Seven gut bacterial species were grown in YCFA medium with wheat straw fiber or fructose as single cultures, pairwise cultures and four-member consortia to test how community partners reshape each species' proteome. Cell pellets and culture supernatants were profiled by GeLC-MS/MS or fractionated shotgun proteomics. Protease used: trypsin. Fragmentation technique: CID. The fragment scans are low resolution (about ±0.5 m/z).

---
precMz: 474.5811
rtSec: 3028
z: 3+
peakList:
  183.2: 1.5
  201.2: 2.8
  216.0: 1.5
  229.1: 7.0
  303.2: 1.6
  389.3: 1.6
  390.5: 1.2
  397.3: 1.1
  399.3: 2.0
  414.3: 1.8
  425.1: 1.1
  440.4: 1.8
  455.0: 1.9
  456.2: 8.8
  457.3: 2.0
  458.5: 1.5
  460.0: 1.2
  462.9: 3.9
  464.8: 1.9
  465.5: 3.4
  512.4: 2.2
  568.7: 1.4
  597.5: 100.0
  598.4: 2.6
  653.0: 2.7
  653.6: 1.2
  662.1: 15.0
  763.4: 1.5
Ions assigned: y8++ 512.4 | y10++ 597.5 | y11++ 662.1 | b2 229.1 | b4 399.3 | y11-H2O++ 653.0 | a2 201.2
Putative peptide: VEGLDQ[Deamidated]FVTEKR
Probability: 85%
Modified residues: deamidation on Q6
Elemental formula: C62H100N16O22
Error: +1.2 ppm
Explained intensity: 75%
Organism: Butyrivibrio fibrisolvens